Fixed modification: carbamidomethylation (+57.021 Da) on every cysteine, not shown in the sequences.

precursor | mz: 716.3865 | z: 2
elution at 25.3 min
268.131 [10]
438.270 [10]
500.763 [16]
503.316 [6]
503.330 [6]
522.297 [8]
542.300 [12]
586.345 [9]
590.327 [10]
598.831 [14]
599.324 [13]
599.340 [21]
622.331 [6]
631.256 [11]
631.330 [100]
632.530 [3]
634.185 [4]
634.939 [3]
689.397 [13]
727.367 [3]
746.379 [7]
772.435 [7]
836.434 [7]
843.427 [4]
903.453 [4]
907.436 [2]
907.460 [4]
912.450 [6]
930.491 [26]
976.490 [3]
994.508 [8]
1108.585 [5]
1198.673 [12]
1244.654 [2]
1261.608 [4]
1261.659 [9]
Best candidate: AVPGLSAM[+15.9949]ADKLSR, 90%
Modified residues: oxidation on M8; Calculated mass: 1430.7551 Da; Precursor neutral mass: 1430.758 Da; Order not fixed by the main ion series: A1-V2, P3-L5, A9-D10, K11-R14
Fragment assignments: 631.330 -> y12^2, 689.397 -> y6, 438.270 -> b5, 1261.659 -> y12, 994.508 -> y9, 836.434 -> y7, 772.435 -> y7-64, 622.331 -> y12-18^2, 503.330 -> y4, 907.460 -> y8, 976.490 -> y9-18, 1244.654 -> y12-17

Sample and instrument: Enzymatic digestion was performed using trypsin. Data were collected on Q Exactive.